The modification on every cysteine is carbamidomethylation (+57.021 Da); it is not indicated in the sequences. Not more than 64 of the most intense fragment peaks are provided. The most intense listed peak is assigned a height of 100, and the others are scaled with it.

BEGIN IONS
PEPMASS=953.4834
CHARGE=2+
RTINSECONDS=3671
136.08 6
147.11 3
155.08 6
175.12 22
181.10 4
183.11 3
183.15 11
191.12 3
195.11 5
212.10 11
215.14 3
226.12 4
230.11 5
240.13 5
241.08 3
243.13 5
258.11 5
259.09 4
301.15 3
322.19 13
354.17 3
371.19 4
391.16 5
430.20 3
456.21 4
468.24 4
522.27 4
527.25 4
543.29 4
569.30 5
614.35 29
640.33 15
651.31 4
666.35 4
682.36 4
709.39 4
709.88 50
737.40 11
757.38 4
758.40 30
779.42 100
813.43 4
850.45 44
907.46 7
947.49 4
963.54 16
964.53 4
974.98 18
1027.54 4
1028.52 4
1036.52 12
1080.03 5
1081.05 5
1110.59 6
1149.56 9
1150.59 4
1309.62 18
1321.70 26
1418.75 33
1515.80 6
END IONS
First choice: FDQPPPNFIAPPPQAGGR
Match probability: 99%
Calculated monoisotopic mass: 1904.9533 Da
Precursor error: -0.6 ppm
Share of listed intensity explained: 56%
Bond coverage: 9 of 17
Protein: RNA helicase (DPMN_135998, A0A9D4JDD9)
Organism: Dreissena polymorpha
Measured neutral mass: 1904.952 Da
Peak labels: 175.12 = y1; 195.11 = internal-PP; 212.10 = internal-PN; 226.12 = internal-QP; 391.16 = b3; 543.29 = internal-PNFIA; 682.36 = y7; 709.88 = y14++; 758.40 = y15++; 779.42 = y8; 850.45 = y9; 963.54 = y10; 1110.59 = y11; 1321.70 = y13; 1418.75 = y14; 1515.80 = y15

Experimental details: The sample derives from Dreissena polymorpha. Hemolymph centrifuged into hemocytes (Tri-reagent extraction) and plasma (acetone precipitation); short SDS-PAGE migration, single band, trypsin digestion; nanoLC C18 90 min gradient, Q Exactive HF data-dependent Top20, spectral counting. enzyme=trypsin. Spectra were acquired on Q Exactive HF.